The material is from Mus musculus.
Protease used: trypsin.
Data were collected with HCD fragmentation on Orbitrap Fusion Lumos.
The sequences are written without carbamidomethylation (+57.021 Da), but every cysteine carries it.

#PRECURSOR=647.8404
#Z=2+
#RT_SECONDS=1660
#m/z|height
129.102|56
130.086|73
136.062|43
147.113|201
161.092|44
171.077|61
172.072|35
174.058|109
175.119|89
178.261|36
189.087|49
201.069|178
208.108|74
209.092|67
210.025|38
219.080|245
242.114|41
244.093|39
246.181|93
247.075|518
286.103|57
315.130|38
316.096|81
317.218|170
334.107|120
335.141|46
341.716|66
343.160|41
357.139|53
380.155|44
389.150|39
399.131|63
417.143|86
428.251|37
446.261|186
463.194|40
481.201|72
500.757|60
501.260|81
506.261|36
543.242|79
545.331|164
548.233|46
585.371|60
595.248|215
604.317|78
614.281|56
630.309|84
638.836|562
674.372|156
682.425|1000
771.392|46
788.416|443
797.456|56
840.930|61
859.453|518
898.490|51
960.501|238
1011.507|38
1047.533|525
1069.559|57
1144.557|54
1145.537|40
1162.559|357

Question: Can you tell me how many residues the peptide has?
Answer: 12 residues in total.

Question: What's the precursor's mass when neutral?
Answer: (m/z − 1.00728) × 2 = 1293.666 Da.

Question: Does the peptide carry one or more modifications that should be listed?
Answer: No, none to report.

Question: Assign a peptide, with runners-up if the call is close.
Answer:
#1 QPGNTDPPTVIR (confidence 99%)

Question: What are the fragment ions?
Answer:
| m/z | ion |
|---|---|
| 175.119 | y1 |
| 585.371 | y5 |
| 682.425 | y6 |
| 341.716 | y6++ |
| 797.456 | y7 |
| 898.490 | y8 |
| 1069.559 | y10 |
| 208.108 | b2-H2O |
| 209.092 | b2-NH3 |
| 380.155 | b4-NH3 |
| 481.201 | b5-NH3 |
| 595.248 | b6-H2O |
| 638.836 | precursor-H2O++ |
Further peaks fit a co-eluting peptide: MDSTANEVEAVK (2+, m/z 647.30): y1 147.113, y2 246.181, b2 247.075, y3 317.218, b3 334.107, y4 446.261, y5 545.331, y6 674.372, y7 788.416, y8 859.453, y9 960.501, y10 1047.533, y11 1162.559